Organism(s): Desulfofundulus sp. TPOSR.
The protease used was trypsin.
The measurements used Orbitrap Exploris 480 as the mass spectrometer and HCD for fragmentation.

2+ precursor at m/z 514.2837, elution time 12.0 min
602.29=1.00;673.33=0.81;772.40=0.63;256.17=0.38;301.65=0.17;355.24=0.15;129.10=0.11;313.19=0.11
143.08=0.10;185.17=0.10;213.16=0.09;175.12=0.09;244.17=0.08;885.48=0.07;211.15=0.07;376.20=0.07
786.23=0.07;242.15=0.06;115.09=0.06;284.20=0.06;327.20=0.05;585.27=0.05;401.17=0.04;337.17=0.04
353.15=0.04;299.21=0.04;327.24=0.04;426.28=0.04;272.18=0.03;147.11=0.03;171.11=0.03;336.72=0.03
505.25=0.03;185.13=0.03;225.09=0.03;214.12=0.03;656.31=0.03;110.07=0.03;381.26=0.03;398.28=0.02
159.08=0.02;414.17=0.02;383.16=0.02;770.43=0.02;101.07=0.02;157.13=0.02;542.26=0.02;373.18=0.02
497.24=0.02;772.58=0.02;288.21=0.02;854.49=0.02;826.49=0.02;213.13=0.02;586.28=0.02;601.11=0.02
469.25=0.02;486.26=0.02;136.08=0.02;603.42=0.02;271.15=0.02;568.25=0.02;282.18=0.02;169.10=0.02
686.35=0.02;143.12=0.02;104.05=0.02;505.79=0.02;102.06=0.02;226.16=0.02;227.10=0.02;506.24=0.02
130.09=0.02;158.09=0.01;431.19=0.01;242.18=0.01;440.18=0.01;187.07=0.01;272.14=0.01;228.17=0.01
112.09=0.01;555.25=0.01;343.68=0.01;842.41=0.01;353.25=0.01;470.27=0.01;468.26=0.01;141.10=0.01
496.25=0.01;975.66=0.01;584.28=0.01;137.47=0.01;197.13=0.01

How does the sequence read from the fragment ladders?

The neutral mass is 1026.553 Da for the 2+ precursor at m/z 514.2837.

Series: y; read from: C-terminus; start: water plus a proton (19.018):
y1 175.12: +156.10 = R
y3 376.20: +201.08 = a gap, perhaps N + S
y4 505.25: +129.05 = E
y5 602.29: +97.04 = P
y6 673.33: +71.04 = A
y7 772.40: +99.07 = V
y8 885.48: +113.08 = L/I
From the final y ion to the whole peptide (MH+): 142.08 = possibly A + A

b ions read from the N-terminal end; the starting point is a proton (1.007):
b2 143.08: +142.07 = possibly A + A
b3 256.17: +113.09 = L/I
b4 355.24: +99.07 = V
b5 426.28: +71.04 = A

Result: [gap 142.07]LVAPE[gap 201.08]R, incomplete where a mass is shown. Mass does not tell L from I, so L stands for either.

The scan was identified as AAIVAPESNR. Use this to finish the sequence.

The gap of 142.07 is AA, calculated 142.074.
The gap of 201.08 is SN, calculated 201.075.
The peptide's calculated mass is 1026.546 Da.

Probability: 99%
Peak identities:
102.06	imm. E
112.09	imm. R-NH3
115.09	a2
141.10	internal AP-CO
143.08	b2
143.12	internal VA-CO
157.13	internal AI-CO
158.09	y1-NH3
169.10	internal AP
171.11	internal VA
175.12	y1
185.13	internal AI
185.17	internal IV-CO
213.16	internal IV
227.10	internal PE
228.17	a3
256.17	b3
272.14	y2-NH3
284.20	internal AIV
301.65	y5^2+
327.24	a4
337.17	y6^2+
355.24	b4
376.20	y3
398.28	a5
426.28	b5
505.25	y4
584.28	y5-H2O
585.27	y5-NH3
602.29	y5
656.31	y6-NH3
673.33	y6
772.40	y7
885.48	y8